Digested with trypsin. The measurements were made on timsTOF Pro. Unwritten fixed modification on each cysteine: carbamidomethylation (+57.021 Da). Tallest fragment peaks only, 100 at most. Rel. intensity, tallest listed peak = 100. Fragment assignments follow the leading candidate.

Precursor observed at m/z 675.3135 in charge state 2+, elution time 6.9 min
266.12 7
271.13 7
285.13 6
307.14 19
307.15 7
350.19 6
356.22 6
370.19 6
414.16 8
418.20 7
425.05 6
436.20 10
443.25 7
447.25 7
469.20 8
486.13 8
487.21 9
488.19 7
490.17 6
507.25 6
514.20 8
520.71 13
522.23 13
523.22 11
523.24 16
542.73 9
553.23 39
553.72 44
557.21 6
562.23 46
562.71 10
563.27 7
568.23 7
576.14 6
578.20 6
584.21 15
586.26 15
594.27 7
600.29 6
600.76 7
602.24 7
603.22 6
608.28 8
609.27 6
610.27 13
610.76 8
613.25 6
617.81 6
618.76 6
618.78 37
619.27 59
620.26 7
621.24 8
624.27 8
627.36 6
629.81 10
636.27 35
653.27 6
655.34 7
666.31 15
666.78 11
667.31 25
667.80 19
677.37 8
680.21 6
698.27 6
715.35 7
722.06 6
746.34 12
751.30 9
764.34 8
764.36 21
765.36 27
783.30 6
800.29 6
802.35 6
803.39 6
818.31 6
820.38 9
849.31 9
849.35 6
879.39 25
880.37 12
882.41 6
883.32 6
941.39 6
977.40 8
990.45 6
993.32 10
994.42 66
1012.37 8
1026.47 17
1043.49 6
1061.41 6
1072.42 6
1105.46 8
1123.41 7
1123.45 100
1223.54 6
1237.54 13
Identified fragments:
- 307.14: y2
- 356.22: b3
- 488.19: int EDDK
- 490.17: int NSQC
- 522.23: y4
- 553.23: y9-H2O^2+
- 553.72: y9-NH3^2+
- 562.23: y9^2+
- 586.26: b5
- 610.27: y10-NH3^2+
- 618.78: y10^2+
- 636.27: y5
- 666.31: parent-H2O^2+
- 764.36: y6
- 879.39: y7
- 977.40: y8-NH3
- 994.42: y8
- 1026.47: b9-NH3
- 1043.49: b9
- 1105.46: y9-H2O
- 1123.45: y9
Leading candidate: LIEDDKNSQCK [confident, 99%]
Modified residues: only the fixed ones
Monoisotopic mass: 1348.6293 Da
Bonds covered: 8 of 10
Precursor neutral mass: 1348.612 Da
Order taken from the database: S8-Q9, C10-K11